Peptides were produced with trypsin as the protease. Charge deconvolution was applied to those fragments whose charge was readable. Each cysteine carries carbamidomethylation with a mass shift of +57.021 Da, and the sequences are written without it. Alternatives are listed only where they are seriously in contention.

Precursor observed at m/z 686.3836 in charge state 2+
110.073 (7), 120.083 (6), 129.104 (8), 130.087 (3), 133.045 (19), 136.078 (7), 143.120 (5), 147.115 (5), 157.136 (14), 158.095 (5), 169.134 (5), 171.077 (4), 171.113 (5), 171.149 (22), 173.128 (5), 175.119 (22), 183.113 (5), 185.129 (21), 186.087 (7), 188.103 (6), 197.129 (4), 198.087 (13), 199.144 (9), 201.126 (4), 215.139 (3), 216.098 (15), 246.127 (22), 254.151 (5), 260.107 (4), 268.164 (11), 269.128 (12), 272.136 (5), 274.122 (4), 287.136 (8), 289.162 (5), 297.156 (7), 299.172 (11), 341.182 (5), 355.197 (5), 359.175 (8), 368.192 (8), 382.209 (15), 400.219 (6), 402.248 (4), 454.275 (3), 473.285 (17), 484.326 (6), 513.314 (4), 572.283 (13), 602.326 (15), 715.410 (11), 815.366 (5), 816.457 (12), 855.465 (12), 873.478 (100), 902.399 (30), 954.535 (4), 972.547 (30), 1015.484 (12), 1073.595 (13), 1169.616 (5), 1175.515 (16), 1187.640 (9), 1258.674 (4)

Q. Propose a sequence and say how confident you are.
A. IANTVGTIEALNR (prob. 99%)

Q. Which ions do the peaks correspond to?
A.
* 157.136 = a2+
* 158.095 = y1-NH3+
* 175.119 = y1+
* 185.129 = b2+
* 186.087 = int(AN)
* 188.103 = int(NT-CO)
* 197.129 = int(TI-H2O)
* 198.087 = int(NT-H2O)
* 215.139 = int(TI)
* 216.098 = int(NT)
* 272.136 = y2-NH3+
* 287.136 = int(ANT)
* 289.162 = y2+
* 299.172 = b3+
* 382.209 = b4-H2O+
* 400.219 = b4+
* 402.248 = y3+
* 473.285 = y4+
* 602.326 = y5+
* 715.410 = y6+
* 816.457 = y7+
* 855.465 = y8-H2O+
* 873.478 = y8+
* 954.535 = y9-H2O+
* 972.547 = y9+
* 1073.595 = y10+
* 1187.640 = y11+
* 1258.674 = y12+

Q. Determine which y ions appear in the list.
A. y1, y2, y3, y4, y5, y6, y7, y8, y9, y10, y11 and y12.